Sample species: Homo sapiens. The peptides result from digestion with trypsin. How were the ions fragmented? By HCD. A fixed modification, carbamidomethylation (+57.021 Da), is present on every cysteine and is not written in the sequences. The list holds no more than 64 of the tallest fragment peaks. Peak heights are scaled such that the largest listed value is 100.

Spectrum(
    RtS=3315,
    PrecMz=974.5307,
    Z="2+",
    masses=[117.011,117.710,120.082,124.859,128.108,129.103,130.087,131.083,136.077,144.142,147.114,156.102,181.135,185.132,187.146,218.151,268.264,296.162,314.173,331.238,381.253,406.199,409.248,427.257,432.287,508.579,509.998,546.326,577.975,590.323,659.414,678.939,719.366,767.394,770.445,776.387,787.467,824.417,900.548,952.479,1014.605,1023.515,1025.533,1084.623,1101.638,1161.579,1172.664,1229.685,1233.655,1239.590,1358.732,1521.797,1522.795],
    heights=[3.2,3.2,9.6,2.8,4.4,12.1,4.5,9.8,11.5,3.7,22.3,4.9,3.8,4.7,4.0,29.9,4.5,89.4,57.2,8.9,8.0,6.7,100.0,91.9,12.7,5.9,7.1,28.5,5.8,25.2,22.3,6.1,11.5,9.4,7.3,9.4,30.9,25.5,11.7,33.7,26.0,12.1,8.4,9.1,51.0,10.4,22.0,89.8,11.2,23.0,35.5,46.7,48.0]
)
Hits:
- (+42.01)-IGTIYEGASNIQLNTIAK (0.99)
Modified residues: acetylation on the N-terminus; Elemental formula: C86H142N22O29; Monoisotopic mass: 1947.0313 Da; Mass error: +8.0 ppm; Intensity explained: 82%; Backbone bonds with an ion: 16 of 17; Source protein: Short/branched chain specific acyl-CoA dehydrogenase, mitochondrial (ACADSB, P45954); Taxon: Homo sapiens; Measured neutral mass: 1947.047 Da
Fragment ions: a1 at 128.108, y1-H2O at 129.103, y1-NH3 at 130.087, Imm-Y at 136.077, y1 at 147.114, b1 at 156.102, a2 at 185.132, y2 at 218.151, b3-H2O at 296.162, b3 at 314.173, y3 at 331.238, int. IYE at 406.199, b4-H2O at 409.248, b4 at 427.257, y4 at 432.287, y5 at 546.326, b5 at 590.323, y6 at 659.414, b6 at 719.366, y7-NH3 at 770.445, b7 at 776.387, y7 at 787.467, y8 at 900.548, y9 at 1014.605, y10-NH3 at 1084.623, y10 at 1101.638, b11 at 1161.579, y11 at 1172.664, y12 at 1229.685, y13 at 1358.732, y14 at 1521.797, y14 isotope at 1522.795